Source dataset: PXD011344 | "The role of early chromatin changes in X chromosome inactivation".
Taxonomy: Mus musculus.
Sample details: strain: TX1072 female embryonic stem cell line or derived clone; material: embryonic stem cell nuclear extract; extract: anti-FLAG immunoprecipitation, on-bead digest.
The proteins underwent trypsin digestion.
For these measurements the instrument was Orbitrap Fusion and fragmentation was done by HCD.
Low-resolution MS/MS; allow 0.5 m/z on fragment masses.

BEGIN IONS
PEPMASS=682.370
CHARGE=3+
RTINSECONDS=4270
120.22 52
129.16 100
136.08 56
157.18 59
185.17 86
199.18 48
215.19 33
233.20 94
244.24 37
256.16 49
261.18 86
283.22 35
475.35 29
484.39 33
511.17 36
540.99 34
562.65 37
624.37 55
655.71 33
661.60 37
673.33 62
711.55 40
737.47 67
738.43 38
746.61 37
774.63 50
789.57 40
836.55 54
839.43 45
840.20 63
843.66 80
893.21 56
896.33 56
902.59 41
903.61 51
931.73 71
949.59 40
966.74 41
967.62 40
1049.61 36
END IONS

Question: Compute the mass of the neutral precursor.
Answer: 2044.088 Da. Working: subtract the proton mass 1.00728 from the m/z, then multiply by 3.

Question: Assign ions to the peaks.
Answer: 129.16: y1-H2O | 233.20: a2 | 261.18: y2 or b2 | 843.66: y14++ | 737.47: y6 | 893.21: y15++ or b15++ | 624.37: y5 | 836.55: y7 | 120.22: imm(F) | 711.55: b12++ | 949.59: y16++ | 738.43: y6 M+1 | 511.17: y4 | 540.99: b9++ | 484.39: b8++

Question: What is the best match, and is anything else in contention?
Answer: FLVHNVKELEVLLM[Oxidation]CNK [0.99]

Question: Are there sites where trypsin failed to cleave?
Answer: 1 found, after K7.

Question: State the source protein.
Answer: Large ribosomal subunit protein eL32 (Rpl32, P62911), residues 77 to 93.

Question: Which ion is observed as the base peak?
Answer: The signal at m/z 129.16 corresponds to y1-H2O, namely the last residue (K), charge 1+ after loss of water.

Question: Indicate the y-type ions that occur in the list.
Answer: y4, y5, y6, y7, y14 and y16.